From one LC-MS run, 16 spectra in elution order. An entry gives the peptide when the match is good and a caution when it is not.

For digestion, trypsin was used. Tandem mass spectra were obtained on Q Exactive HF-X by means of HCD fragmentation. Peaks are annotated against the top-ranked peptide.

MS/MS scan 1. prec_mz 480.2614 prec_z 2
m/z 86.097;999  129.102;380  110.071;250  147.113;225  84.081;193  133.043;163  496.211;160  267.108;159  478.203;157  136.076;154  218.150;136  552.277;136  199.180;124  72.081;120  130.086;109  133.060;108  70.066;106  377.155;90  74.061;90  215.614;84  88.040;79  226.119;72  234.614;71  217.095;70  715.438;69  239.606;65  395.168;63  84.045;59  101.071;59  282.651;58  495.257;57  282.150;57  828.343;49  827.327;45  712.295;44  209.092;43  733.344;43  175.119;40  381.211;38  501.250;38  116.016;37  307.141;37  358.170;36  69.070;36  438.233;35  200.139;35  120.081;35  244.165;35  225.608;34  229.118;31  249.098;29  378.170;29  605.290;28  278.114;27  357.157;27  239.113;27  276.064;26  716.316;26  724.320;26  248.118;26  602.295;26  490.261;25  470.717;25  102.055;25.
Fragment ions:
m/z 147.113: y1 +K
m/z 490.261: y5
m/z 605.290: y6 +D
m/z 733.344: y7 +Q
m/z 129.102: y1-H2O
m/z 130.086: y1-NH3
m/z 716.316: y7-NH3
m/z 358.170: y7-H2O²⁺
m/z 199.180: a2
m/z 84.045: imm(Q-NH3)
m/z 84.081: imm(K-NH3)
m/z 86.097: imm(L/I)
m/z 88.040: imm(D)
m/z 101.071: imm(Q)
Peptide matches: {"LLQDAASNK": "99%"}
Modifications: none | Elemental formula: C40H70N12O15 | Order not fixed by the main ion series: A5-N8

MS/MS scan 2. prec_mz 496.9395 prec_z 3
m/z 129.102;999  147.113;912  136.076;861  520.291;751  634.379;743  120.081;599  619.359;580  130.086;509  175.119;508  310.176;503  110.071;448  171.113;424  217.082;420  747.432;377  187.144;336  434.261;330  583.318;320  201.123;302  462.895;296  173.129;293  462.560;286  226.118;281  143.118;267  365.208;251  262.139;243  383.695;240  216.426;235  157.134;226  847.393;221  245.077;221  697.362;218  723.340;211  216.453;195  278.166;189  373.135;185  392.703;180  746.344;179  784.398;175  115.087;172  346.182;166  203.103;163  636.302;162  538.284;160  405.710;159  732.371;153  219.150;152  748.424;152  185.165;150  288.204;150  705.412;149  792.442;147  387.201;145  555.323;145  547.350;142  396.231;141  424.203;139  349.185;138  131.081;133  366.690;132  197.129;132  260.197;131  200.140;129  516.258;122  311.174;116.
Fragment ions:
m/z 147.113: y1 +K
m/z 260.197: y2 +L
m/z 434.261: y4 +SS
m/z 547.350: y5 +L
m/z 634.379: y6 +S
m/z 705.412: y7 +A
m/z 792.442: y8 +S
m/z 387.201: b3 +TER
m/z 583.318: b5 +PV
m/z 697.362: b6 +N
m/z 349.185: b6²⁺
m/z 784.398: b7 +S
m/z 392.703: b7²⁺
m/z 129.102: y1-H2O
m/z 130.086: y1-NH3
m/z 383.695: b7-H2O²⁺
m/z 203.103: a2
m/z 555.323: a5
m/z 311.174: int(PVN)
Peptide matches: {"TERPVNSASLSSLK": "99%"}
Modifications: none | Elemental formula: C62H109N19O23 | Order not fixed by the main ion series: T1-R3, P4-V5

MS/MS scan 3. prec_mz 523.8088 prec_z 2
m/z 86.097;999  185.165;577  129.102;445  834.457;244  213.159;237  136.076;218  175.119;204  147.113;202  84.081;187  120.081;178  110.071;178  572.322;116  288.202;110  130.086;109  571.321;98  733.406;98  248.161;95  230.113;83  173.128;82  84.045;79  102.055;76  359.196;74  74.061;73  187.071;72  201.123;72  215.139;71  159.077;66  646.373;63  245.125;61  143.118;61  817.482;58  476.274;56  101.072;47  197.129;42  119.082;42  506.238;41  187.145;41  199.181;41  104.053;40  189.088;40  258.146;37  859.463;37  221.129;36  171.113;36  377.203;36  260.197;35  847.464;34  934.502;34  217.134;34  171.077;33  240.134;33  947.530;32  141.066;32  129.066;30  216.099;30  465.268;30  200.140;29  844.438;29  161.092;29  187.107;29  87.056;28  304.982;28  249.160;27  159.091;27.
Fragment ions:
m/z 147.113: y1 +K
m/z 248.161: y2 +T
m/z 377.203: y3 +E
m/z 476.274: y4 +V
m/z 646.373: y6 +GI
m/z 733.406: y7 +S
m/z 834.457: y8 +T
m/z 947.530: y9 +L
m/z 213.159: b2 +VL
m/z 129.102: y1-H2O
m/z 130.086: y1-NH3
m/z 359.196: y3-H2O
m/z 572.322: y5-NH3
m/z 465.268: y9-H2O²⁺
m/z 185.165: a2
m/z 143.118: int(GI-CO)
m/z 161.092: int(TS-CO)
m/z 171.077: int(TS-H2O)
m/z 171.113: int(GI)
m/z 187.145: int(LT-CO)
m/z 189.088: int(TS)
m/z 197.129: int(LT-H2O)
m/z 215.139: int(LT)
m/z 240.134: int(SGI-H2O)
m/z 258.146: int(SGI)
m/z 74.061: imm(T)
m/z 84.045: imm(E-H2O)
m/z 84.081: imm(K-NH3)
m/z 86.097: imm(L/I)
m/z 102.055: imm(E)
Peptide matches: {"VLTSGIVETK": "99%"}
Modifications: none | Elemental formula: C46H83N11O16 | Order not fixed by the main ion series: G5-I6

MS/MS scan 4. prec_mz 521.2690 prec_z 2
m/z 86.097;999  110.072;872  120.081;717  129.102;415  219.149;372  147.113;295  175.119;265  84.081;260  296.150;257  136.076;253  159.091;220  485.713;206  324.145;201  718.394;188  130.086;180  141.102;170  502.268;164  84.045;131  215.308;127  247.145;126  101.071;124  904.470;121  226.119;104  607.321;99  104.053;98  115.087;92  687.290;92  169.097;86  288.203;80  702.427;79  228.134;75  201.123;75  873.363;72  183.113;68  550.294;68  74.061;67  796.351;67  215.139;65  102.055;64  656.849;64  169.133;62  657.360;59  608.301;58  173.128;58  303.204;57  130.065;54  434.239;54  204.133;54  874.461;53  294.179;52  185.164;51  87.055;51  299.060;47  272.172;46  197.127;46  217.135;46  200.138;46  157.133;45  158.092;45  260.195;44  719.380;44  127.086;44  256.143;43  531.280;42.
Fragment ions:
m/z 147.113: y1 +K
m/z 303.204: y3 +GV
m/z 434.239: y4 +M
m/z 718.394: y8
m/z 904.470: y9 +W
m/z 324.145: b2 +HW
m/z 608.301: b6
m/z 796.351: b8 +MG
m/z 129.102: y1-H2O
m/z 130.086: y1-NH3
m/z 296.150: a2
m/z 228.134: int(GGI)
m/z 84.081: imm(K-NH3)
m/z 86.097: imm(L/I)
m/z 104.053: imm(M)
m/z 110.072: imm(H)
m/z 159.091: imm(W)
Peptide matches: {"HWGGGIMGVK": "99%"}
Modifications: none | Elemental formula: C47H72N14O11S | Order not fixed by the main ion series: G3-I6

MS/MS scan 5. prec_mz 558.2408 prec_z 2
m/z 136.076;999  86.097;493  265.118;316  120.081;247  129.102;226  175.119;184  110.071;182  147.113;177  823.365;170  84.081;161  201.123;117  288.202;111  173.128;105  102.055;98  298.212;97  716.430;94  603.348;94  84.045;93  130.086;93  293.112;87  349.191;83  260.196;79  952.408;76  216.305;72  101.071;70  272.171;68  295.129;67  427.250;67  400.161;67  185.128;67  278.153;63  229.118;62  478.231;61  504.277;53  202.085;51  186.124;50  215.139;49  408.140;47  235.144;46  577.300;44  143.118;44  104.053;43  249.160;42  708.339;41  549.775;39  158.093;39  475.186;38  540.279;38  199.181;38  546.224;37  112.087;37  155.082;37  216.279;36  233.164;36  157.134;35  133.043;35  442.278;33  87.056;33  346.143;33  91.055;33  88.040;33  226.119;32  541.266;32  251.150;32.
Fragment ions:
m/z 147.113: y1 +K
m/z 278.153: y2 +M
m/z 349.191: y3 +A
m/z 478.231: y4 +E
m/z 577.300: y5 +V
m/z 708.339: y6 +M
m/z 823.365: y7 +D
m/z 952.408: y8 +E
m/z 293.112: b2 +YE
m/z 408.140: b3 +D
m/z 129.102: y1-H2O
m/z 130.086: y1-NH3
m/z 265.118: a2
m/z 346.143: int(DMV)
m/z 475.186: int(EDMV)
m/z 84.045: imm(E-H2O)
m/z 84.081: imm(K-NH3)
m/z 88.040: imm(D)
m/z 102.055: imm(E)
m/z 104.053: imm(M)
m/z 136.076: imm(Y)
Peptide matches: {"YEDMVEAMK": "99%"}
Modifications: none | Elemental formula: C47H74N10O17S2 | Order not fixed by the main ion series: none

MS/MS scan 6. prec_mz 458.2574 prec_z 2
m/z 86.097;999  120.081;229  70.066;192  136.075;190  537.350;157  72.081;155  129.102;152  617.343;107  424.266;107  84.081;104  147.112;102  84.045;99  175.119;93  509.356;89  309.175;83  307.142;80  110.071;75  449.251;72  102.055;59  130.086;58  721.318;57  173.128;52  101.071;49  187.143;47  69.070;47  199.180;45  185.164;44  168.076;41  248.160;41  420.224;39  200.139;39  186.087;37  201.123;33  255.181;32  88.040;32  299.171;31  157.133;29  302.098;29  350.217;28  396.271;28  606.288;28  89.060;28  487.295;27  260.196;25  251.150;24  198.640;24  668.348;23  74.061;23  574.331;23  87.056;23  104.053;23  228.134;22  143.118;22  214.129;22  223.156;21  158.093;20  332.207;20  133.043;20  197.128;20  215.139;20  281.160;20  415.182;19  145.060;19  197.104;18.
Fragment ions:
m/z 175.119: y1 +R
m/z 617.343: y5
m/z 309.175: y5²⁺
m/z 186.087: b2 +QG
m/z 299.171: b3 +L
m/z 168.076: b2-H2O
m/z 281.160: b3-H2O
m/z 101.071: a1
m/z 158.093: a2
m/z 449.251: precursor-H2O²⁺
m/z 70.066: imm(P)
m/z 74.061: imm(T)
m/z 84.045: imm(Q-NH3)
m/z 86.097: imm(L/I)
m/z 104.053: imm(M)
Peptide matches: {"QGLPMTIR": "75%", "none of these": "25%"}

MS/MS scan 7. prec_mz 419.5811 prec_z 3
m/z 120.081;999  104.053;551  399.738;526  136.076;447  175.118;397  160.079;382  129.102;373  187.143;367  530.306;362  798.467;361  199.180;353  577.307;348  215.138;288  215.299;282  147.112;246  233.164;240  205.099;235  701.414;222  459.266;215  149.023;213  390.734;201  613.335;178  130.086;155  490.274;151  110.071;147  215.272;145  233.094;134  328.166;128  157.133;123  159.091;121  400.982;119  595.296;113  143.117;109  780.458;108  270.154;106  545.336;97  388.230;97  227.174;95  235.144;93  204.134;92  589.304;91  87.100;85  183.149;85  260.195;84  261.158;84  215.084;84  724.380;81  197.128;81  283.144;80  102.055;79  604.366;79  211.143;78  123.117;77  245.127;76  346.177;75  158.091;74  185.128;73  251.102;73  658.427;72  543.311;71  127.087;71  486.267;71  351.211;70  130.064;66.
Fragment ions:
m/z 147.112: y1 +K
m/z 260.195: y2 +L
m/z 604.366: y5 +TDK
m/z 701.414: y6 +P
m/z 351.211: y6²⁺
m/z 798.467: y7 +P
m/z 399.738: y7²⁺
m/z 233.094: b2 +MT
m/z 346.177: b3 +I
m/z 459.266: b4 +L
m/z 129.102: y1-H2O
m/z 130.086: y1-NH3
m/z 780.458: y7-H2O
m/z 390.734: y7-H2O²⁺
m/z 215.084: b2-H2O
m/z 328.166: b3-H2O
m/z 205.099: a2
m/z 104.053: imm(M)
Peptide matches: {"MTILPPTDKLK": "99%"}
Modifications: none | Elemental formula: C57H101N13O16S | Order not fixed by the main ion series: M1-T2, T7-K9

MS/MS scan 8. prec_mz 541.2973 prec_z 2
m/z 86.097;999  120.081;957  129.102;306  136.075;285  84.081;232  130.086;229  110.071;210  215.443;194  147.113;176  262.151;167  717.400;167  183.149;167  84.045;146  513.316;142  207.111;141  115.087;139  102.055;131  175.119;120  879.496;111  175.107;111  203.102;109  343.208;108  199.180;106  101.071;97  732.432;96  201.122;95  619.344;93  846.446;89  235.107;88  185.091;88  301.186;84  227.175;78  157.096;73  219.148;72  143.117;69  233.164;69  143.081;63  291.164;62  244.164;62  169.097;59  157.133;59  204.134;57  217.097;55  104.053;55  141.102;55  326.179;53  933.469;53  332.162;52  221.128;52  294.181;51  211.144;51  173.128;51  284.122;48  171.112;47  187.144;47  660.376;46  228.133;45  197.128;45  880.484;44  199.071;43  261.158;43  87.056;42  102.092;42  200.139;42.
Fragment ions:
m/z 147.113: y1 +K
m/z 204.134: y2 +G
m/z 291.164: y3 +S
m/z 619.344: y6 +NTL
m/z 732.432: y7 +L
m/z 879.496: y8 +F
m/z 203.102: b2 +TT
m/z 129.102: y1-H2O
m/z 130.086: y1-NH3
m/z 185.091: b2-H2O
m/z 332.162: b3-H2O
m/z 175.107: a2
m/z 84.081: imm(K-NH3)
m/z 86.097: imm(L/I)
m/z 87.056: imm(N)
m/z 120.081: imm(F)
Peptide matches: {"TTFLNTLSGK": "99%"}
Modifications: none | Elemental formula: C48H80N12O16 | Order not fixed by the main ion series: N5-L7

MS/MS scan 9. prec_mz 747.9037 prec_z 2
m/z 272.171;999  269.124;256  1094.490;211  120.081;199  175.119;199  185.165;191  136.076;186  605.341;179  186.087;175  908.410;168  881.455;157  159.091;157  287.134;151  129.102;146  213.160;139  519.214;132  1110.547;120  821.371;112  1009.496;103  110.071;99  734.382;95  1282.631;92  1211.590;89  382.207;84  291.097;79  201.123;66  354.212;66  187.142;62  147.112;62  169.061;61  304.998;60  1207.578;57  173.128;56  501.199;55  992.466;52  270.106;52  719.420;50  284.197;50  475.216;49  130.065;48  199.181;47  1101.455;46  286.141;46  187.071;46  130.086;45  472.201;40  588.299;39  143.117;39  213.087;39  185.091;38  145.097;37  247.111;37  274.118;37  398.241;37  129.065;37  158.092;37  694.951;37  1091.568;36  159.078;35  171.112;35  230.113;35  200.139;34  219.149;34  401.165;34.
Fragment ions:
m/z 175.119: y1 +R
m/z 605.341: y5
m/z 734.382: y6 +E
m/z 881.455: y7 +F
m/z 1009.496: y8 +Q
m/z 1110.547: y9 +T
m/z 1211.590: y10 +T
m/z 1282.631: y11 +A
m/z 213.160: b2 +VL
m/z 284.197: b3 +A
m/z 158.092: y1-NH3
m/z 992.466: y8-NH3
m/z 185.165: a2
m/z 120.081: imm(F)
m/z 136.076: imm(Y)
Peptide matches: {"VLATTQFEPVYAR": "99%"}
Modifications: none | Elemental formula: C69H107N17O20 | Order not fixed by the main ion series: V1-L2, P9-A12

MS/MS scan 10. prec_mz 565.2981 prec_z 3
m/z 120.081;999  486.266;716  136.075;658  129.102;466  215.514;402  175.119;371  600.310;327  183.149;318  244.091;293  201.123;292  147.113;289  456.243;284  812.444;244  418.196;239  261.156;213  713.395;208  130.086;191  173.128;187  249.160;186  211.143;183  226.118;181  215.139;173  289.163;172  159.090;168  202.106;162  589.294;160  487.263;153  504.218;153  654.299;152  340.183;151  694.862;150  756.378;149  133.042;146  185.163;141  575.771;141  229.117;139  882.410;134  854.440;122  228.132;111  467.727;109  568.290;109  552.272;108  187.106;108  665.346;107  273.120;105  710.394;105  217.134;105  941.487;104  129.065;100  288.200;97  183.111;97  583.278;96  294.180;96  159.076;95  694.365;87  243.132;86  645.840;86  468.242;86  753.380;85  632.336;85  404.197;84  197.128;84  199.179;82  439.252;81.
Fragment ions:
m/z 147.113: y1 +K
m/z 261.156: y2 +N
m/z 486.266: y4 +PQ
m/z 600.310: y5 +N
m/z 713.395: y6 +L
m/z 941.487: y8 +EV
m/z 129.065: b2 +AG
m/z 244.091: b3 +D
m/z 654.299: b7
m/z 753.380: b8 +V
m/z 882.410: b9 +E
m/z 129.102: y1-H2O
m/z 130.086: y1-NH3
m/z 583.278: y5-NH3
m/z 340.183: int(PLE)
m/z 439.252: int(PLEV)
m/z 456.243: int(EVLN)
Peptide matches: {"AGDAPLEVEVLNPQNK": "99%"}
Modifications: none | Elemental formula: C73H120N20O26 | Order not fixed by the main ion series: A1-G2, A4-E7, P13-Q14

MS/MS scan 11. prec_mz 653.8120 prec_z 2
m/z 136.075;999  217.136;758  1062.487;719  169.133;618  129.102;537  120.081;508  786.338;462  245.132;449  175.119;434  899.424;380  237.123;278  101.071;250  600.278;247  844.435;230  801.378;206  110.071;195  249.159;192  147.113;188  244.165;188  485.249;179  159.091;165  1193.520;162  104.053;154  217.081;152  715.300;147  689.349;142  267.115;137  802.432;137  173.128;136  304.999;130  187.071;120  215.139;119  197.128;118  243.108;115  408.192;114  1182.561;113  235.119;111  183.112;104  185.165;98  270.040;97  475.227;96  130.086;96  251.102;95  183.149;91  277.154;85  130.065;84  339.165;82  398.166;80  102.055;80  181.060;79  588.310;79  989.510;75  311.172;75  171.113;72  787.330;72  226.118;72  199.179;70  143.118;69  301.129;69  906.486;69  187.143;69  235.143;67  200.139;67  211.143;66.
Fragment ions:
m/z 175.119: y1 +R
m/z 485.249: y3 +YF
m/z 600.278: y4 +D
m/z 715.300: y5 +D
m/z 786.338: y6 +A
m/z 899.424: y7 +L
m/z 1062.487: y8 +Y
m/z 1193.520: y9 +M
m/z 245.132: b2 +IM
m/z 408.192: b3 +Y
m/z 217.136: a2
m/z 187.071: int(AD)
m/z 249.159: int(YL-CO)
m/z 277.154: int(YL)
m/z 104.053: imm(M)
m/z 120.081: imm(F)
m/z 136.075: imm(Y)
Peptide matches: {"IMYLADDYFR": "99%"}
Modifications: none | Elemental formula: C61H87N13O17S | Order not fixed by the main ion series: Y8-F9

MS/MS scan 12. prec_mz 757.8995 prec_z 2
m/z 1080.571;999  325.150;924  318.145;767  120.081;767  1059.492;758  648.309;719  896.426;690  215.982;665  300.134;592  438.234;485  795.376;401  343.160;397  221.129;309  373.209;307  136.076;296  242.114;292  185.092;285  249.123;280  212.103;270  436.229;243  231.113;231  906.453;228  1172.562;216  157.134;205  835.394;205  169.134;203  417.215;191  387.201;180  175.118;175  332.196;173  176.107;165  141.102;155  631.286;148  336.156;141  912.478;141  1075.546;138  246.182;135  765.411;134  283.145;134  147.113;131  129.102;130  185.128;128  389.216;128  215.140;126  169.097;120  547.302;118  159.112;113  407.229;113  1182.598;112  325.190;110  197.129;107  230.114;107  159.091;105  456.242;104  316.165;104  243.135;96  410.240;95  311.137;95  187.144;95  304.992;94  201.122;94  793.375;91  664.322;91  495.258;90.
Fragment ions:
m/z 147.113: y1 +K
m/z 246.182: y2 +V
m/z 765.411: y7
m/z 912.478: y8 +F
m/z 1080.571: y10 +PA
m/z 249.123: b2 +FT
m/z 336.156: b3 +S
m/z 129.102: y1-H2O
m/z 231.113: b2-H2O
m/z 318.145: b3-H2O
m/z 417.215: b4-H2O
m/z 221.129: a2
m/z 316.165: int(PAF)
m/z 387.201: int(PAFA)
m/z 120.081: imm(F)
m/z 136.076: imm(Y)
Peptide matches: {"FTSVPAFAYAVDVK": "99%"}
Modifications: none | Elemental formula: C73H107N15O20 | Order not fixed by the main ion series: F1-T2, P5-A6, A8-D12

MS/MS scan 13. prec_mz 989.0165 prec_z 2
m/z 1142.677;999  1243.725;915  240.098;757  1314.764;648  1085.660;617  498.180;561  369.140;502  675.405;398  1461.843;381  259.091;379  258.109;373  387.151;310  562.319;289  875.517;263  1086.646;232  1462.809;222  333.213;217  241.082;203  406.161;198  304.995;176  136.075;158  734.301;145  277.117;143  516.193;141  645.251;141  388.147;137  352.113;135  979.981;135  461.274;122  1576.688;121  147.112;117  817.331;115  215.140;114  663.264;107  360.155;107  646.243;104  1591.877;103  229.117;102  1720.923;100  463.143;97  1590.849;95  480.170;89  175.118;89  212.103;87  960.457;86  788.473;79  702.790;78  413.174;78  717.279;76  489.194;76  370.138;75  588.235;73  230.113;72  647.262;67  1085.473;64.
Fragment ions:
m/z 147.112: y1 +K
m/z 333.213: y3 +SV
m/z 461.274: y4 +Q
m/z 562.319: y5 +T
m/z 675.405: y6 +L
m/z 875.517: y8 +SI
m/z 1085.660: y10 +PL
m/z 1142.677: y11 +G
m/z 1243.725: y12 +T
m/z 1314.764: y13 +A
m/z 1461.843: y14 +F
m/z 1590.849: y15 +E
m/z 258.109: b2 +EQ
m/z 387.151: b3 +E
m/z 516.193: b4 +E
m/z 663.264: b5 +F
m/z 734.301: b6 +A
m/z 240.098: b2-H2O
m/z 241.082: b2-NH3
m/z 369.140: b3-H2O
m/z 498.180: b4-H2O
m/z 645.251: b5-H2O
m/z 646.243: b5-NH3
m/z 717.279: b6-NH3
m/z 817.331: b7-H2O
m/z 1085.473: b10-NH3
m/z 230.113: a2
m/z 215.140: int(LT)
m/z 259.091: int(EE)
m/z 277.117: int(EF)
m/z 388.147: int(EEF-H2O)
m/z 406.161: int(EEF)
Peptide matches: {"EQEEFATGPLSILTQSVK": "99%"}
Modifications: none | Elemental formula: C87H141N21O31 | Order not fixed by the main ion series: E1-Q2, P9-L10, S11-I12, S16-V17

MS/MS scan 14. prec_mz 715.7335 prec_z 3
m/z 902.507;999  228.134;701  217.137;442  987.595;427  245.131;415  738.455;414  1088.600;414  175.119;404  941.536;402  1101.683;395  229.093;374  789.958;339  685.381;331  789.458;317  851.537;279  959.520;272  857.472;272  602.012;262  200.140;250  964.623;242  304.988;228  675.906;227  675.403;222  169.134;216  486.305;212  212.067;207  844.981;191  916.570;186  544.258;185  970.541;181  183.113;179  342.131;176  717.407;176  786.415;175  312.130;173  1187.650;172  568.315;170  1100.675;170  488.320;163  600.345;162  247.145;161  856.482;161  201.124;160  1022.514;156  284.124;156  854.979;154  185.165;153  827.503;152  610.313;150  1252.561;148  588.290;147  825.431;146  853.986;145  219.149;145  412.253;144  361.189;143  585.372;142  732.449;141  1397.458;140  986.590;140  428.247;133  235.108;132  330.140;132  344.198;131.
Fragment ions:
m/z 175.119: y1 +R
m/z 488.320: y4 +SLL
m/z 738.455: y6 +HL
m/z 851.537: y7 +L
m/z 964.623: y8 +L
m/z 1101.683: y9 +H
m/z 675.403: y11²⁺ +TF
m/z 789.458: y13²⁺ +DI
m/z 853.986: y14²⁺ +E
m/z 902.507: y15²⁺ +P
m/z 959.520: y16²⁺ +N
m/z 228.134: b2 +IN
m/z 844.981: y14-H2O²⁺
m/z 200.140: a2
m/z 675.906: y11²⁺+i
m/z 789.958: y13²⁺+i
Peptide matches: {"INNPEDITFHLLHLSLLR": "99%"}
Modifications: none | Elemental formula: C98H157N27O27 | Order not fixed by the main ion series: I1-N2, D6-I7, T8-F9, H13-L14, S15-L17

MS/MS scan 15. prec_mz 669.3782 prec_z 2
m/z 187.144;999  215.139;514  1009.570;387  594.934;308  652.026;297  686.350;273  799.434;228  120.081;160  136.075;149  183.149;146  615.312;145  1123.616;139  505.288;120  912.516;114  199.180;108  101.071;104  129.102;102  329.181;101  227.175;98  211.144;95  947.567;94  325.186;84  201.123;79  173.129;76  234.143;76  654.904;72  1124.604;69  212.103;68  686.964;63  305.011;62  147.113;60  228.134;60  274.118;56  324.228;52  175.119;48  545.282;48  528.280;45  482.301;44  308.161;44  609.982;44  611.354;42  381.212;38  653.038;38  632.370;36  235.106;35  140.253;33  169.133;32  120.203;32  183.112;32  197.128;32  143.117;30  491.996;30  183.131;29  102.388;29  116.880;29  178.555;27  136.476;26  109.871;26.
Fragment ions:
m/z 147.113: y1 +K
m/z 234.143: y2 +S
m/z 381.212: y3 +F
m/z 528.280: y4 +F
m/z 615.312: y5 +S
m/z 686.350: y6 +A
m/z 799.434: y7 +L
m/z 912.516: y8 +L
m/z 1009.570: y9 +P
m/z 505.288: y9²⁺
m/z 1123.616: y10 +N
m/z 215.139: b2 +TL
m/z 329.181: b3 +N
m/z 129.102: y1-H2O
m/z 197.128: b2-H2O
m/z 187.144: a2
m/z 183.149: int(PL-CO)
m/z 199.180: int(LL-CO)
m/z 211.144: int(PL)
m/z 212.103: int(NP)
m/z 227.175: int(LL)
m/z 228.134: int(LN)
m/z 235.106: int(SF)
m/z 324.228: int(PLL)
m/z 325.186: int(LNP)
m/z 120.081: imm(F)
Peptide matches: {"TLNPLLASFFSK": "99%"}
Modifications: none | Elemental formula: C64H100N14O17 | Order not fixed by the main ion series: T1-L2

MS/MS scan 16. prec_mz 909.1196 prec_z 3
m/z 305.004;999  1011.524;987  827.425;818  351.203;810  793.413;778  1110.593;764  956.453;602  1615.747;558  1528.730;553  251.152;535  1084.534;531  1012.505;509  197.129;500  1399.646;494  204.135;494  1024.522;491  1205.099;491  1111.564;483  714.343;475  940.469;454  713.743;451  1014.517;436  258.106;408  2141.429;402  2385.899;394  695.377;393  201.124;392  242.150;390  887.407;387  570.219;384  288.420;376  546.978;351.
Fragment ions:
m/z 204.135: y2 +GK
m/z 351.203: y3 +F
m/z 714.343: y6 +FSE
m/z 827.425: y7 +L
m/z 1084.534: y9 +QE
m/z 1615.747: y14
m/z 251.152: b2 +LH
m/z 793.413: b7
m/z 1011.524: b9 +FA
m/z 1110.593: b10 +V
m/z 1528.730: b14
m/z 201.124: int(IS)
m/z 242.150: int(IQ)
m/z 258.106: int(QE)
Peptide matches: {"LHISNLDFAVSESDIQELFSEFGK": "90%"}
Modifications: none | Elemental formula: C123H185N29O41 | Order not fixed by the main ion series: L1-H2, I3-D7, F8-A9, S11-D14, Q16-E17, F19-E21, G23-K24